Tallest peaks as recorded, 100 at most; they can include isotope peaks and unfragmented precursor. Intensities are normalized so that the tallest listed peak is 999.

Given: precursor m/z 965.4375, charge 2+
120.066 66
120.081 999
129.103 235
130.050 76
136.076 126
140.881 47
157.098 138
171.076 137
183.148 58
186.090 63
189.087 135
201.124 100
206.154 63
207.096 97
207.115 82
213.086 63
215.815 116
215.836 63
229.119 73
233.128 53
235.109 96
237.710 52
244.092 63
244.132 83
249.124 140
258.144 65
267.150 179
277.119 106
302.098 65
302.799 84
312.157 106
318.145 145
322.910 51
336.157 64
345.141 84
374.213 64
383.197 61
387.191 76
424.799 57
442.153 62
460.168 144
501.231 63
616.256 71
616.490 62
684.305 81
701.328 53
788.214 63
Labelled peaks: [(120.066, "y1 +T"), (207.096, "y2 +S"), (157.098, "b2 +GV"), (258.144, "b3 +T"), (501.231, "b6 +GGE"), (616.256, "b7 +D"), (189.087, "y2-H2O"), (336.157, "y3-H2O"), (129.103, "a2"), (244.092, "int GGE"), (302.098, "int GED"), (345.141, "int NET"), (120.081, "imm(F)")]
Proposed peptide: GVTGGEDIANETGVEFFST
Assignment confidence: 80%
Lower-ranked matches: another sequence or form (20%)
Neutral mass: 1928.860 Da

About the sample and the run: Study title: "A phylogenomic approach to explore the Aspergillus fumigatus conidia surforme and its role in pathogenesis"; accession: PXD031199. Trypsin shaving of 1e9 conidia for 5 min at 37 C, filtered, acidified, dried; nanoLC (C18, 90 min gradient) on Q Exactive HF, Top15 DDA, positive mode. Conditions of this sample: material: conidial surface peptides (trypsin shaving); medium: potato dextrose agar. The proteins were cleaved with trypsin. Spectra were acquired on Q Exactive HF.